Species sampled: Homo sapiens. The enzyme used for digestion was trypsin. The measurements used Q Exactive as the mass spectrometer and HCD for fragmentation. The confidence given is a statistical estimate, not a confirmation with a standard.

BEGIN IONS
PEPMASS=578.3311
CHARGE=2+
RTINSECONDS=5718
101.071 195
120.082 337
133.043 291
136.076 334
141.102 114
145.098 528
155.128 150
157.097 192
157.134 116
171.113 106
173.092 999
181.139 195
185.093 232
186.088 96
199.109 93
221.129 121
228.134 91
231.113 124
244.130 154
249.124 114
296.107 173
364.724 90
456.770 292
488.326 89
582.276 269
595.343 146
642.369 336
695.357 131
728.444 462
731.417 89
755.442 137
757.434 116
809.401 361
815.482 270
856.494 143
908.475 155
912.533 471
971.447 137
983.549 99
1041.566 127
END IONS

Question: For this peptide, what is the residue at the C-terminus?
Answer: Lysine, written K.

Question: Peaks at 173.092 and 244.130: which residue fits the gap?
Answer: The gap is 71.038, which matches alanine (A), residue mass 71.037.

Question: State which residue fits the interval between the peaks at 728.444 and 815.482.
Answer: Taking the difference yields 87.038, in agreement with serine (S), residue mass 87.032.

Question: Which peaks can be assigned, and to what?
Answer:
  155.128 y1
  728.444 y6
  364.724 y6++
  815.482 y7
  912.533 y8
  456.770 y8++
  173.092 b2
  244.130 b3
  145.098 a2
  157.097 internal PS-CO
  185.093 internal PS
  595.343 internal PSPSLL
  136.076 immonium Y

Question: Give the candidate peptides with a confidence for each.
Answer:
1) TAAPSPSLLYK[Label:13C(6)15N(2)] (near certain, 99%)